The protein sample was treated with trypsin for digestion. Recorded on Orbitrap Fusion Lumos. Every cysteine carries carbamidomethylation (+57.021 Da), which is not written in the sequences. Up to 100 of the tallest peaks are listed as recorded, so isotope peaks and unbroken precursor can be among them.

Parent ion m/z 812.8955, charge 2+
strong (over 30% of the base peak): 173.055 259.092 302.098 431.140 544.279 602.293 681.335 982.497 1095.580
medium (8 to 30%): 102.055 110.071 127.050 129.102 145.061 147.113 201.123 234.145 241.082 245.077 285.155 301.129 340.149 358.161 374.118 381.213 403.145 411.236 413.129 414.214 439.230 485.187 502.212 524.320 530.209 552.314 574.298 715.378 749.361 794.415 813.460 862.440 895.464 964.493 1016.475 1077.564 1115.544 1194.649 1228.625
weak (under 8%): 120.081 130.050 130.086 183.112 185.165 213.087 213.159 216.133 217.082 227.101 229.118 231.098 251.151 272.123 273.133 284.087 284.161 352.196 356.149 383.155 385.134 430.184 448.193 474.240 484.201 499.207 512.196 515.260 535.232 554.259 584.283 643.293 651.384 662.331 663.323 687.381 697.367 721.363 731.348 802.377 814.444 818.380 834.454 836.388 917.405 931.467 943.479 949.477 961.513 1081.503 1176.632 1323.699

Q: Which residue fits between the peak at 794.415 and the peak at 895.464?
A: Peak-to-peak difference 101.049; matches threonine (T), residue mass 101.048.

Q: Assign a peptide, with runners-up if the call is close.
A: {"GDEEVISTLHYFSK": "99%"}

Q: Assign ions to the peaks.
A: y1 at 147.113, y2 at 234.145, y3 at 381.213, y4 at 544.279, y5 at 681.335, y6 at 794.415, y7 at 895.464, y8 at 982.497, y9 at 1095.580, y10 at 1194.649, y11 at 1323.699, b2 at 173.055, b3 at 302.098, b4 at 431.140, b5 at 530.209, b6 at 643.293, y1-H2O at 129.102, y1-NH3 at 130.086, y2-H2O at 216.133, y5-H2O at 663.323, y7-H2O²⁺ at 439.230, y8-H2O at 964.493, y9-H2O at 1077.564, y10-H2O at 1176.632, b3-H2O at 284.087, b4-H2O at 413.129, b5-H2O at 512.196, a2 at 145.061, a4 at 403.145, a5 at 502.212, internal-IS-H2O at 183.112, internal-VI-CO at 185.165, internal-IS at 201.123, internal-VI at 213.159, internal-DE-CO at 217.082, internal-EV at 229.118, internal-EE-CO at 231.098, internal-EE-H2O at 241.082, internal-DE at 245.077, internal-LH at 251.151, internal-EE at 259.092, internal-HY-CO at 273.133, internal-HY at 301.129, internal-EEV-H2O at 340.149, internal-TLH at 352.196, internal-EEV at 358.161, internal-DEE at 374.118, internal-LHY at 414.214, internal-TLHY at 515.260, internal-HYFS at 535.232, E immonium at 102.055, H immonium at 110.071, F immonium at 120.081

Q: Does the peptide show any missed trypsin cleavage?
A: No site was missed.

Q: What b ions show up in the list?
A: b2, b3, b4, b5 and b6.

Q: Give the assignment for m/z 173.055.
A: It is b2 at m/z 173.055: the first 2 residues (GD), charge 1+.